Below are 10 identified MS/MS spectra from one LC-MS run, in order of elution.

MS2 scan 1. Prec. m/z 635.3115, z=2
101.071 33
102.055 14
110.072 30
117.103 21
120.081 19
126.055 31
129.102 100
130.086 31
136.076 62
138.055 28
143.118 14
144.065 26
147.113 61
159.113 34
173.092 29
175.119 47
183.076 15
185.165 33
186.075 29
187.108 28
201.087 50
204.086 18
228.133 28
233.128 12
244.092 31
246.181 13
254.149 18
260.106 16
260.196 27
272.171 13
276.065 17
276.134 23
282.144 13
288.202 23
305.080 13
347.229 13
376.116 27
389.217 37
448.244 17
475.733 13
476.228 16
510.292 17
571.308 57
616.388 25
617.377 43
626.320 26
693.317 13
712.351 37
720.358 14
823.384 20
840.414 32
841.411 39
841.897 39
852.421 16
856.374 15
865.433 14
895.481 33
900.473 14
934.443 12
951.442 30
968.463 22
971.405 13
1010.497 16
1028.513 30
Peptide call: EAVQQSDYSLK picked at isotope +2
Reliability: 0.99
Lower-ranked matches: none in contention
Modifications: none
Explained intensity: 40%
Bonds covered: 8 of 10
Observed mass: 1268.608 Da (M+2 peak)
Assigned peaks: 101.071 immonium Q, 102.055 a1, 129.102 y1-H2O, 130.086 y1-NH3, 136.076 immonium Y, 147.113 y1, 173.092 a2, 183.076 b2-H2O, 201.087 b2, 260.196 y2, 282.144 b3-H2O, 347.229 y3, 475.733 y8-H2O²⁺, 476.228 y8-NH3²⁺, 510.292 y4, 712.351 y6, 823.384 y7-NH3, 840.414 y7, 841.411 y7 isotope, 951.442 y8-NH3, 968.463 y8

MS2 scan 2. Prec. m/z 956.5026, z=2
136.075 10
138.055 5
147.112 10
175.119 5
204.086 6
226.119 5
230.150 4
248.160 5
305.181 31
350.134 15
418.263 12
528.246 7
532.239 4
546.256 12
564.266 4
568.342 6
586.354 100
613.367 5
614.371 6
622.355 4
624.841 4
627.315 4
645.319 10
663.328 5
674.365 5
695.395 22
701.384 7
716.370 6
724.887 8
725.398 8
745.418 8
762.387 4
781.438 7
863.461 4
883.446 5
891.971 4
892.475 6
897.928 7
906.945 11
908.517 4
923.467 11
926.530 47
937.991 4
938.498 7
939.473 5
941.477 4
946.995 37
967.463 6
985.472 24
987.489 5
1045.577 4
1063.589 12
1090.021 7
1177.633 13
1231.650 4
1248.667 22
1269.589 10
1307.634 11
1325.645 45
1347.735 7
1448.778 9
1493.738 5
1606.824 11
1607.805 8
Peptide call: EGYLTVANHPKDPAIGTK picked at isotope +1
Reliability: 0.99
Lower-ranked matches: none in contention
Modifications: none
Explained intensity: 73%
Bonds covered: 13 of 17
Observed mass: 1910.991 Da (M+1 peak)
Assigned peaks: 136.075 immonium Y, 147.112 y1, 230.150 y2-H2O, 248.160 y2, 305.181 y3, 350.134 b3, 418.263 y4, 546.256 b5-H2O, 564.266 b5, 568.342 y6-H2O, 586.354 y6, 622.355 int PKDPAI, 624.841 y12²⁺, 645.319 b6-H2O, 663.328 b6, 674.365 y13²⁺, 701.384 y7, 724.887 y14²⁺, 781.438 y15²⁺, 908.517 y9-H2O, 926.530 y9, 946.995 precursor-H2O²⁺, 967.463 b9-H2O, 985.472 b9, 1045.577 y10-H2O, 1063.589 y10, 1177.633 y11, 1231.650 y12-NH3, 1248.667 y12, 1307.634 b12-H2O, 1325.645 b12, 1347.735 y13, 1448.778 y14, 1493.738 b14, 1606.824 b15

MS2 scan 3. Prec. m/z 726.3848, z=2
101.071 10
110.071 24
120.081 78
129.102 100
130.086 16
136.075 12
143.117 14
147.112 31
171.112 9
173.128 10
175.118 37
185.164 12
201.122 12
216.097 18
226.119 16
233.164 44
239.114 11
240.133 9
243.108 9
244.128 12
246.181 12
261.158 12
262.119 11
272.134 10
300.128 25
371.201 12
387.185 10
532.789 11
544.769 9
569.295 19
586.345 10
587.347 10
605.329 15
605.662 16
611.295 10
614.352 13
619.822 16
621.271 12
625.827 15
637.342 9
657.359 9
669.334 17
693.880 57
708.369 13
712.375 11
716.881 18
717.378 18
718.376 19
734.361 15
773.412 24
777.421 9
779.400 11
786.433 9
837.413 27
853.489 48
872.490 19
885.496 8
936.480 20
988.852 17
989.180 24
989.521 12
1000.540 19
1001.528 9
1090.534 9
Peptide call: LSADKVEM(ox)ATLTR picked at isotope +1
Reliability: 0.99
Lower-ranked matches: none in contention
Modifications: oxidation on M8
Explained intensity: 26%
Bonds covered: 7 of 12
Observed mass: 1450.755 Da (M+1 peak)
Assigned peaks: 173.128 a2, 175.118 y1, 201.122 b2, 387.185 b4, 532.789 y9²⁺, 614.352 b6, 625.827 y11²⁺, 637.342 y12-CH4SO²⁺, 669.334 y12²⁺, 693.880 precursor-CH4SO²⁺, 708.369 y6, 716.881 precursor-H2O²⁺, 717.378 precursor-NH3²⁺, 773.412 y7-CH4SO, 837.413 y7, 936.480 y8

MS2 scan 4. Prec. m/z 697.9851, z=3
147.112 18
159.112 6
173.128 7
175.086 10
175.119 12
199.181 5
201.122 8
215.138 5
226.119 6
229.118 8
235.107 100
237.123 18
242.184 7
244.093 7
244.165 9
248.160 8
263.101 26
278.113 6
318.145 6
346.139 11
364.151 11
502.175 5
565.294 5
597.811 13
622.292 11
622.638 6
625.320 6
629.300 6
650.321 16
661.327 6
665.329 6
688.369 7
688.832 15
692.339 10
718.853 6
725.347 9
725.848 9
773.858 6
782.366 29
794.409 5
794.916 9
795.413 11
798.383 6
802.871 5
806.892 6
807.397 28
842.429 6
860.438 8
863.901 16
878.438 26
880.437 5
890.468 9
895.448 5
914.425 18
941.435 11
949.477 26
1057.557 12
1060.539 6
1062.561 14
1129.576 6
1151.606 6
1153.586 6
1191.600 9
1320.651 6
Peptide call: DFTYNEEELAAGKNEMTK picked at isotope +2
Reliability: 0.99
Lower-ranked matches: none in contention
Modifications: none
Explained intensity: 56%
Bonds covered: 13 of 17
Observed mass: 2090.933 Da (M+2 peak)
Assigned peaks: 147.112 y1, 235.107 a2, 244.093 int NE, 248.160 y2, 263.101 b2, 278.113 int YN, 346.139 b3-H2O, 364.151 b3, 502.175 int NEEE, 622.292 y5, 725.347 y13²⁺, 725.848 y13²⁺ isotope, 773.858 y14-NH3²⁺, 782.366 y14²⁺, 807.397 y7, 860.438 y8-H2O, 863.901 y15²⁺, 878.438 y8, 914.425 y16²⁺, 949.477 y9, 1062.561 y10, 1191.600 y11, 1320.651 y12

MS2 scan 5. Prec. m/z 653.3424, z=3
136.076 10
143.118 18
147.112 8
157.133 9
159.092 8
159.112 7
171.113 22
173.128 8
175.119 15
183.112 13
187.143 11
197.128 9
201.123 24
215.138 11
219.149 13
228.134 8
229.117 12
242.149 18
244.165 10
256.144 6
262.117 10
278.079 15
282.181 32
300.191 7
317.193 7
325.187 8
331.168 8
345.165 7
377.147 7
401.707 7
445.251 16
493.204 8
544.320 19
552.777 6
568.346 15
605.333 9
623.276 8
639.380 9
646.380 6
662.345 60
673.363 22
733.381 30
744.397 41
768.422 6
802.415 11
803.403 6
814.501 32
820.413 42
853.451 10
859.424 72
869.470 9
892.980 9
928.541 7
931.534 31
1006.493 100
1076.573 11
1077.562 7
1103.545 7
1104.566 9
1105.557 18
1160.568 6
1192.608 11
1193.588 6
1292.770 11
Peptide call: VAALNAAGQGPWSAGSETIR picked at isotope +2
Reliability: 0.99
Lower-ranked matches: none in contention
Modifications: none
Explained intensity: 34%
Bonds covered: 9 of 19
Observed mass: 1957.005 Da (M+2 peak)
Assigned peaks: 143.118 a2, 159.092 immonium W, 171.113 b2, 175.119 y1, 242.149 b3, 401.707 y8-H2O²⁺, 662.345 y6, 733.381 y7, 820.413 y8, 853.451 b10, 1006.493 y9, 1103.545 y10, 1160.568 y11

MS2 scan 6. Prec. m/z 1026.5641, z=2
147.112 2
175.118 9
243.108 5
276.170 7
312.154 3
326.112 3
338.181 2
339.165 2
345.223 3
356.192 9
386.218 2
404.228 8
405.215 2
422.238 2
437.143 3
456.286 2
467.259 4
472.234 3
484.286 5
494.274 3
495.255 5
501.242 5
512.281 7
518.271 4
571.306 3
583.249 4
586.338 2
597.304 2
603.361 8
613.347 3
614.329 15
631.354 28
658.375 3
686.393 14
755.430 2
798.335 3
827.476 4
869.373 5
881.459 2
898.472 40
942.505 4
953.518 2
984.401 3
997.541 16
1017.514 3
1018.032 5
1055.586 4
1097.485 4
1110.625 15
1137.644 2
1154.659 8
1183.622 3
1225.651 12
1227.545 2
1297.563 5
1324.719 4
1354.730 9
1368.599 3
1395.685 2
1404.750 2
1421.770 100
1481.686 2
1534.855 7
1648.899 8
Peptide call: FKQNLPVDIVPDNQVAVR
Reliability: 0.99
Lower-ranked matches: none in contention
Modifications: none
Explained intensity: 76%
Bonds covered: 12 of 17
Observed mass: 2051.114 Da
Termini: one end was not made by the enzyme
Assigned peaks: 175.118 y1, 243.108 int QN, 276.170 b2, 312.154 int PVD, 345.223 y3, 356.192 int QNL, 386.218 b3-H2O, 404.228 b3, 484.286 int KQNL, 501.242 b4-NH3, 518.271 b4, 603.361 a5, 613.347 b5-H2O, 614.329 b5-NH3, 631.354 b5, 686.393 y6, 827.476 b7, 898.472 y8, 942.505 b8, 997.541 y9, 1055.586 b9, 1110.625 y10, 1154.659 b10, 1225.651 y11, 1324.719 y12, 1404.750 y13-NH3, 1421.770 y13, 1534.855 y14, 1648.899 y15

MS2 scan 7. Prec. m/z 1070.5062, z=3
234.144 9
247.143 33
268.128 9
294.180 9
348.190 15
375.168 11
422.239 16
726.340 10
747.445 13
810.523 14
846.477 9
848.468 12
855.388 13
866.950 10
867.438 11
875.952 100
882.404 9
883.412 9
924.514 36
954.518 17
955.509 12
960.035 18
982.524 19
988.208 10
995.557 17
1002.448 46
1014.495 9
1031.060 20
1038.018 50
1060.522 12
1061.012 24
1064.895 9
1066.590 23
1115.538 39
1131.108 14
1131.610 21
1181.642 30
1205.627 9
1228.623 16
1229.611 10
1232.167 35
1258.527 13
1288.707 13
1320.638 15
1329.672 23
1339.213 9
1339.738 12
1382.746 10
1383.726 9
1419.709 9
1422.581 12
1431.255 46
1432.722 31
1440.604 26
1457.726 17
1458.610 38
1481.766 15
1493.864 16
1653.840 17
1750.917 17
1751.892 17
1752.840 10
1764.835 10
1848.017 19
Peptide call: EAGGPGQDKGGQDSSSPPVQTLIFENTNYSK picked at isotope +1
Reliability: 0.90
Lower-ranked matches: none in contention
Modifications: none
Explained intensity: 34%
Bonds covered: 10 of 30
Observed mass: 3208.497 Da (M+1 peak)
Assigned peaks: 234.144 y2, 294.180 int PPV, 422.239 int PPVQ, 726.340 y6, 855.388 y7, 866.950 y15-H2O²⁺, 867.438 y15-NH3²⁺, 875.952 y15²⁺, 1002.448 y8, 1115.538 y9, 1228.623 y10, 1329.672 y11, 1440.604 b16-H2O, 1457.726 y12, 1458.610 b16, 1653.840 y14, 1750.917 y15

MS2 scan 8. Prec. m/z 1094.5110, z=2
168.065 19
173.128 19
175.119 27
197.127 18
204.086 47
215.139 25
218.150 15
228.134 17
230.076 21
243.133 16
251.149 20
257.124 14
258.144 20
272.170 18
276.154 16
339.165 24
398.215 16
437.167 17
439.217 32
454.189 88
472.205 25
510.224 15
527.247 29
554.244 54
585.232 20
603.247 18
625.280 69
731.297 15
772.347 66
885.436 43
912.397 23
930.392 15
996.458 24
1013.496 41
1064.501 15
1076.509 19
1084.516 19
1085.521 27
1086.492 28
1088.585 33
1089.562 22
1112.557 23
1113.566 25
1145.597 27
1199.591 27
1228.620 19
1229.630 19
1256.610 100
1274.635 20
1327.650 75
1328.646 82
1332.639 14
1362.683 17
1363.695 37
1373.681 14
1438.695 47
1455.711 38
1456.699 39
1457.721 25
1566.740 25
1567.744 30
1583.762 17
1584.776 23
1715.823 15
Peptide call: ELNDMQQAGSVQLFADYEK picked at isotope +2
Reliability: 0.99
Lower-ranked matches: none in contention
Modifications: none
Explained intensity: 63%
Bonds covered: 15 of 18
Observed mass: 2187.007 Da (M+2 peak)
Assigned peaks: 215.139 a2, 228.134 int LN, 230.076 int ND, 243.133 b2, 257.124 int QQ, 258.144 y2-H2O, 276.154 y2, 339.165 b3-H2O, 439.217 y3, 454.189 b4-H2O, 472.205 b4, 554.244 y4, 585.232 b5-H2O, 603.247 b5, 625.280 y5, 731.297 b6, 772.347 y6, 885.436 y7, 930.392 b8, 996.458 y8-NH3, 1013.496 y8, 1112.557 y9, 1113.566 y9 isotope, 1199.591 y10, 1256.610 y11, 1327.650 y12, 1328.646 y12 isotope, 1438.695 y13-NH3, 1455.711 y13, 1566.740 y14-NH3, 1567.744 y14-NH3 isotope, 1583.762 y14, 1584.776 y14 isotope

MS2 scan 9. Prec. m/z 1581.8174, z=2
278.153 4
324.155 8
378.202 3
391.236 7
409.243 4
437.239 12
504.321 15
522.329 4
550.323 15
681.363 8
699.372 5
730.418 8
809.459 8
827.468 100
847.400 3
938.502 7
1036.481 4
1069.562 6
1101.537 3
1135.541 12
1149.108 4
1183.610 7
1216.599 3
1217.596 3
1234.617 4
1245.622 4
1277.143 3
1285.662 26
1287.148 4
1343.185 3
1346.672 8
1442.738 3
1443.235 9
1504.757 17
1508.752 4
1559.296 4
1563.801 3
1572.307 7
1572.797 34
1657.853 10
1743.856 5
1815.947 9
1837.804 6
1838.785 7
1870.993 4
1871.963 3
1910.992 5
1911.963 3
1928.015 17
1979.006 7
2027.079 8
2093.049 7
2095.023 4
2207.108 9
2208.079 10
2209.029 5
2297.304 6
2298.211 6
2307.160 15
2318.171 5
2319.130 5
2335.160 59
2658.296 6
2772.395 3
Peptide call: IYTVDC(cam)LGNVVGGRPTIYNNQPPELLMK picked at isotope +1
Reliability: 0.99
Lower-ranked matches: none in contention
Modifications: carbamidomethylation on C6
Explained intensity: 83%
Bonds covered: 19 of 27
Observed mass: 3161.620 Da (M+1 peak)
Assigned peaks: 278.153 y2, 324.155 int PPE, 378.202 b3, 391.236 y3, 437.239 int PPEL, 504.321 y4, 550.323 int PPELL, 681.363 int PPELLM, 730.418 y6, 809.459 y7-H2O, 827.468 y7, 847.400 b7-H2O, 938.502 y8-NH3, 1036.481 b9, 1069.562 y9, 1135.541 b10, 1149.108 y21²⁺, 1183.610 y10, 1216.599 b22²⁺, 1217.596 b11-NH3, 1234.617 b11, 1277.143 y23-NH3²⁺, 1285.662 y23²⁺, 1343.185 y24²⁺, 1346.672 y11, 1442.738 b26²⁺, 1443.235 y26²⁺, 1504.757 b14, 1572.307 precursor-H2O²⁺, 1572.797 precursor-NH3²⁺, 1657.853 y14, 1815.947 b17, 1870.993 y16, 1910.992 y17-NH3, 1928.015 y17, 1979.006 b18, 2027.079 y18, 2093.049 b19, 2207.108 b20, 2307.160 a21, 2335.160 b21, 2658.296 b24

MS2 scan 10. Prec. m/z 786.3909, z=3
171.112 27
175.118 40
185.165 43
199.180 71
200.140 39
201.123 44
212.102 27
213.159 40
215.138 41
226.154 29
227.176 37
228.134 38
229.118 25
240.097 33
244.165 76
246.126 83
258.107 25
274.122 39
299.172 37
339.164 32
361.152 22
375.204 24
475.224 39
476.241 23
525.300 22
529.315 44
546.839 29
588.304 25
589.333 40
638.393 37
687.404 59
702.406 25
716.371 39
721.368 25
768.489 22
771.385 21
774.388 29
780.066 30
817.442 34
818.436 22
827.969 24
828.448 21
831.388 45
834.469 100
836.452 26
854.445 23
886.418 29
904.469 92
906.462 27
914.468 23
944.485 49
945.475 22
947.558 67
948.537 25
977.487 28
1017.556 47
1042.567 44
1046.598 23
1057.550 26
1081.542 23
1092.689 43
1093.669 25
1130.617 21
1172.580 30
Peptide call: EQVETALDYTC(cam)VLFGQEILK picked at isotope +1
Reliability: 0.90
Lower-ranked matches: none in contention
Modifications: carbamidomethylation on C11
Explained intensity: 19%
Bonds covered: 6 of 19
Observed mass: 2356.151 Da (M+1 peak)
Assigned peaks: 240.097 b2-H2O, 258.107 b2, 339.164 b3-H2O, 687.404 y6, 771.385 b7, 780.066 precursor-H2O³⁺, 817.442 y7-NH3, 834.469 y7, 886.418 b8, 947.558 y8

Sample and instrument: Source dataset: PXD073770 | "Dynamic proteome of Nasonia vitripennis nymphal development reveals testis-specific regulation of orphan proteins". In terms of species, the sample is from Nasonia vitripennis. Digestion of the proteins employed trypsin. The mass spectrometer was Q Exactive HF.